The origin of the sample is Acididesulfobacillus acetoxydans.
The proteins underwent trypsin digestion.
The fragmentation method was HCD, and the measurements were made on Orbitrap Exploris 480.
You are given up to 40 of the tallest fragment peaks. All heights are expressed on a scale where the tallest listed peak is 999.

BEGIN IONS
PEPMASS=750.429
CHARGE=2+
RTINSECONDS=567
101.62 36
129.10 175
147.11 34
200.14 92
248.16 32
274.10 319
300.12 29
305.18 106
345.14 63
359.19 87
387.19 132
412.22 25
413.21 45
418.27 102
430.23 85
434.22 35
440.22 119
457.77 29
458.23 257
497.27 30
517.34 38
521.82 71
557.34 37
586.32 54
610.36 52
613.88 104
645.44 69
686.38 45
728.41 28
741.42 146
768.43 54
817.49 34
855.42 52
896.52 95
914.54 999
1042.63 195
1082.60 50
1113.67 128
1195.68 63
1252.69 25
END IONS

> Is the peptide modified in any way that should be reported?
Negative.

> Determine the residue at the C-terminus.
Lysine [K].

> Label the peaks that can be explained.
147.11 = y1 | 248.16 = y2 | 305.18 = y3 | 418.27 = y4 | 517.34 = y5 | 645.44 = y6 | 817.49 = y8 | 914.54 = y9 | 457.77 = y9^2+ | 1042.63 = y10 | 521.82 = y10^2+ | 1113.67 = y11 | 557.34 = y11^2+ | 613.88 = y12^2+ | 274.10 = b3 | 387.19 = b4 | 458.23 = b5 | 586.32 = b6 | 855.42 = b9 | 1082.60 = b11 | 1195.68 = b12 | 1252.69 = b13 | 129.10 = y1-H2O | 896.52 = y9-H2O | 440.22 = b5-H2O | 359.19 = a4 | 430.23 = a5 | 741.42 = precursor-H2O^2+ | 200.14 = int. AK | 497.27 = int. PGDKV | 610.36 = int. PGDKVL

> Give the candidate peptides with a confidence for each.
TGDLAKPGDKVLGTK
Conf.: very high, 99%
Alternatives: none

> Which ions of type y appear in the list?
y1, y2, y3, y4, y5, y6, y8, y9, y10, y11 and y12.